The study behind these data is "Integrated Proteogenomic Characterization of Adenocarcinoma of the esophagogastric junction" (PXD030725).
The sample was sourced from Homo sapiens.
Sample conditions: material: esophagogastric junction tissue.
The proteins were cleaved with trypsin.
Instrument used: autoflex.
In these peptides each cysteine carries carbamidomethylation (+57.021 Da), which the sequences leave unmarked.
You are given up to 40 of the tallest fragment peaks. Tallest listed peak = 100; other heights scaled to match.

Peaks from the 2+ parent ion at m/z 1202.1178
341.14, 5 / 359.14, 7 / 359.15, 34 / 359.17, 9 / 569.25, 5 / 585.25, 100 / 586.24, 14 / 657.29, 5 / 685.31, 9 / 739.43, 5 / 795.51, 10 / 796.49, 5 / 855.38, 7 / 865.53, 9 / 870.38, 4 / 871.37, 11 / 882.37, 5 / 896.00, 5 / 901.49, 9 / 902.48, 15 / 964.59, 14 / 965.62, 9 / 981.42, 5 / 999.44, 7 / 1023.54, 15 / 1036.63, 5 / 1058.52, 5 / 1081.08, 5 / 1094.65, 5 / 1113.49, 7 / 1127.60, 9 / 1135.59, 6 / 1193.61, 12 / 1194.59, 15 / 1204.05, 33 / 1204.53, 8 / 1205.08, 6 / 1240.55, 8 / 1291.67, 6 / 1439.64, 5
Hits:
1. VLRPQVTAVAQQNQGEVPEPQD, 0.90
Modifications: none
Molecular formula: C102H167N31O36
Matched intensity: 42%
From protein: Cytoplasmic dynein 1 heavy chain 1 (DYNC1H1, Q14204)
Observed mass: 2402.221 Da
Interpreted peaks: 359.15 (y3); 585.25 (y5); 870.38 (y8); 1240.55 (y11); 1439.64 (y13); 865.53 (b8); 964.59 (b9); 1135.59 (b21^2); 341.14 (y3-H2O); 981.42 (y9-NH3)